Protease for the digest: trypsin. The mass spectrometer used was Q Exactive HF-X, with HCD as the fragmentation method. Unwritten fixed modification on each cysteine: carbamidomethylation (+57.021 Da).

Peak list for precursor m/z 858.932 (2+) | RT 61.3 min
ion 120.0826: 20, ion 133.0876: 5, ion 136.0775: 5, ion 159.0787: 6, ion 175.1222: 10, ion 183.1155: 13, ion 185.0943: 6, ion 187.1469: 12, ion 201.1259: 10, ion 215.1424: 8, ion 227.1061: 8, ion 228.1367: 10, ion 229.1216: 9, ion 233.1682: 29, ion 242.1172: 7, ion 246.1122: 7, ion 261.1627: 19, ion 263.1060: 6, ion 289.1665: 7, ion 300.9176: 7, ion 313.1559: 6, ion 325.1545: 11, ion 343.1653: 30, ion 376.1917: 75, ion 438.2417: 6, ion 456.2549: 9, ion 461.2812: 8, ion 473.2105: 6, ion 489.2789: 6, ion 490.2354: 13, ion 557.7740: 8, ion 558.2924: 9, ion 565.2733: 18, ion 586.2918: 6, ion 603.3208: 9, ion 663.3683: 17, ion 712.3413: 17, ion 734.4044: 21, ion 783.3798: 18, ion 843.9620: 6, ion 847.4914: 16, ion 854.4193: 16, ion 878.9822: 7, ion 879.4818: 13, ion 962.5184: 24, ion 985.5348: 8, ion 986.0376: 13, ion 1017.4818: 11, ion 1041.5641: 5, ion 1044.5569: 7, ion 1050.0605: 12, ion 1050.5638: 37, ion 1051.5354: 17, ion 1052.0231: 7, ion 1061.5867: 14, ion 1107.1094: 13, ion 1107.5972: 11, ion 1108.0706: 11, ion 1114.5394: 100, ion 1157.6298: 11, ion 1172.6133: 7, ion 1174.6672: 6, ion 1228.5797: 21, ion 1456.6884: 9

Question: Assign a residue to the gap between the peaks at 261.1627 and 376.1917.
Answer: The distance between the peaks is 115.0290, which fits the residue mass of aspartate (D), 115.0269.

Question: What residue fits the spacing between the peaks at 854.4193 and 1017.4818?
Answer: Peak-to-peak difference 163.0625; matches tyrosine (Y), residue mass 163.0633.

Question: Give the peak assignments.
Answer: 565.27 (y5), 712.34 (y6 +F), 783.38 (y7 +A), 854.42 (y8 +A), 1017.48 (y9 +Y), 1114.54 (y10 +P), 557.77 (y10(2+)), 1228.58 (y11 +N), 1456.69 (y13 +DL), 261.16 (b2 +IF), 376.19 (b3 +D), 489.28 (b4 +L), 603.32 (b5 +N), 490.24 (y4-18), 586.29 (b5-17), 233.17 (a2), 461.28 (a4), 201.13 (internal DL-28), 228.14 (internal LN), 229.12 (internal DL), 263.11 (internal FD), 343.17 (internal DLN), 120.08 (immonium F), 136.08 (immonium Y)

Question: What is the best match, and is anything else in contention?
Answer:
- IFDLNPYAAFGMTEK (0.99)

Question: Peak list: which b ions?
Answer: b2, b3, b4 and b5.

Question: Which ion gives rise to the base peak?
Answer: The peak at m/z 1114.5394 is y10: the last 10 residues (PYAAFGMTEK), charge 1+.

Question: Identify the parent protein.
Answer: Glutathione biosynthesis bifunctional protein GshAB (gshAB, A0AAW8R9R6, Carnobacterium divergens), residues 288 to 302.

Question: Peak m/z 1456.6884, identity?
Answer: What appears at m/z 1456.6884 is y13, namely the last 13 residues (DLNPYAAFGMTEK), charge 1+.